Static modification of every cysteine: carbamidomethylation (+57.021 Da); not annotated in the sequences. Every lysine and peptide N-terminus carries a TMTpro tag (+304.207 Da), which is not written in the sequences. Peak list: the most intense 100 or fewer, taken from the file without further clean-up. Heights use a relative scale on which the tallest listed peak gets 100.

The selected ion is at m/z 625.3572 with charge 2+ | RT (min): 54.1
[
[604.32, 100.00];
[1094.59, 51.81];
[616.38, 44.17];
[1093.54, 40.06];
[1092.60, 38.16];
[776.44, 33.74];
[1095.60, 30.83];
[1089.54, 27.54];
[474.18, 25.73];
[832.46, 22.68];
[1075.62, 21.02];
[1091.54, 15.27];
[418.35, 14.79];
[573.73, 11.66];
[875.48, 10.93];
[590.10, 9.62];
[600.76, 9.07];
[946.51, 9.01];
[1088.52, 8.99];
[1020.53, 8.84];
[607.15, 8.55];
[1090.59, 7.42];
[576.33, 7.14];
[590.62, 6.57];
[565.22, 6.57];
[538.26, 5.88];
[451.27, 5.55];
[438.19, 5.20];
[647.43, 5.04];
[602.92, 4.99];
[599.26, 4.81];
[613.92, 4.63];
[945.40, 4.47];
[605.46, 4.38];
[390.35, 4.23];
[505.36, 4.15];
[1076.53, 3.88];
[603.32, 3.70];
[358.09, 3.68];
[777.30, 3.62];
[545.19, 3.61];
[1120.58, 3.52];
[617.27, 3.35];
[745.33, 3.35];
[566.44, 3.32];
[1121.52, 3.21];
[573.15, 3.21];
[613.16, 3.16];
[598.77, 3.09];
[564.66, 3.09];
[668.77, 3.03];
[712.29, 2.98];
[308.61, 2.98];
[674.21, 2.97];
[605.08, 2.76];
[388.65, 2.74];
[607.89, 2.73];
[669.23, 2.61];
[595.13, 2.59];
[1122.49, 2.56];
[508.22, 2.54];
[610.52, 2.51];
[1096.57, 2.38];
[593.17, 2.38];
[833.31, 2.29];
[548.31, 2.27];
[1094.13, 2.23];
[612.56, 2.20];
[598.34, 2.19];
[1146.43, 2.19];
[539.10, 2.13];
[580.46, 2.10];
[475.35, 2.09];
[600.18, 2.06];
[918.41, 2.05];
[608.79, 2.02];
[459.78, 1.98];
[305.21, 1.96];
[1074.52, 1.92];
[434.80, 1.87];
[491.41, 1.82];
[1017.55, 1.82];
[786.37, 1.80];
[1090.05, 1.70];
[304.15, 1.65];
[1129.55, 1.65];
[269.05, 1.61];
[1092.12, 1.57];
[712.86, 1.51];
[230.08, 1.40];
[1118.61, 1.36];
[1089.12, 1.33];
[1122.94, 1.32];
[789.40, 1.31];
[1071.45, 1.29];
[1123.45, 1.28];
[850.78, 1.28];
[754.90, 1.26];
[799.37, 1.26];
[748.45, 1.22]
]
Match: LSAAEVAER
Est. probability: 99%
Mods: only the fixed ones | Chemical formula: C47[13C]7H93N13[15N]2O18 | Theoretical neutral mass: 1248.6999 Da | Error: -0.0 ppm | Cleavages seen: 8 of 8 | From protein: Ribosome hibernation promoting factor (hpf, A0A291Q904) | Residues: 109-117 | Precursor neutral mass: 1248.700 Da | Residues the ladder does not order: none
Fragment annotation: 304.15 (y2), 474.18 (y4), 603.32 (y5), 745.33 (y7), 832.46 (y8), 418.35 (b1), 505.36 (b2), 576.33 (b3), 647.43 (b4), 776.44 (b5), 875.48 (b6), 946.51 (b7), 1075.62 (b8), 390.35 (a1), 548.31 (a3), 616.38 (parent-H2O++), 475.35 (y4 13C), 777.30 (b5 13C), 833.31 (y8 13C), 1076.53 (b8 13C)

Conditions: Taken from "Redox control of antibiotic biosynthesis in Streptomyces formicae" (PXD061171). In terms of species, the sample is from Streptomyces formicae. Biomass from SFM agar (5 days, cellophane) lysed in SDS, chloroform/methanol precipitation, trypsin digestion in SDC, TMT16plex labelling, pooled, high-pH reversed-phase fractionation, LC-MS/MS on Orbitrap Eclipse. Sample conditions: material: whole-cell biomass; medium: SFM agar; time: 5 days growth. Digestion protease: trypsin. Acquired on Orbitrap Eclipse with CID. MS2 resolution: low (0.5 m/z tolerance).